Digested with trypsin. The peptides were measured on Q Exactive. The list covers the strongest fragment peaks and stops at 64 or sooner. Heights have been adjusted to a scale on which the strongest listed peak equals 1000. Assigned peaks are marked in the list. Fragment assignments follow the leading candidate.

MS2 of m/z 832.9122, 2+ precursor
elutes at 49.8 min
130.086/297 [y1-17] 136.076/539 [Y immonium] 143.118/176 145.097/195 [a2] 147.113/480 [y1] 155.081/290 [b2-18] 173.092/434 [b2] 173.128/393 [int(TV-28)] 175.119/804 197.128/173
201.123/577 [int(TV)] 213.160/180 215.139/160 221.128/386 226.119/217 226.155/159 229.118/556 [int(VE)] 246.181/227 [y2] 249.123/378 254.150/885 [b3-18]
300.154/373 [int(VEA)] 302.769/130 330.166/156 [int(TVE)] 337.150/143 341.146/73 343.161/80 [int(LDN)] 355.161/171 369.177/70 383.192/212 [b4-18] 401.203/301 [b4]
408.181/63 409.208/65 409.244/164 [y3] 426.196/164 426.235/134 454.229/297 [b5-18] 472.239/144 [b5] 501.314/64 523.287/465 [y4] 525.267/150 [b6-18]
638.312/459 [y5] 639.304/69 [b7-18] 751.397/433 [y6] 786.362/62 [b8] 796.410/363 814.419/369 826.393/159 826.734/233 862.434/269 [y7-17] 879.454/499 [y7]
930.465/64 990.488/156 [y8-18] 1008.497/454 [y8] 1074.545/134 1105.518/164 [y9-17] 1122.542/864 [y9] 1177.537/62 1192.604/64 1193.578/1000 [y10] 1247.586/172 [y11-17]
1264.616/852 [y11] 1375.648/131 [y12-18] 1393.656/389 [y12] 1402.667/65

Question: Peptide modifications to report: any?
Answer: No modifications to list.

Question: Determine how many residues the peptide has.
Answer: It contains 15 residues.

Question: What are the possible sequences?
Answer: ATVEAANEQLDNYVK (secure)

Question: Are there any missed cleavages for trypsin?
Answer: There are none.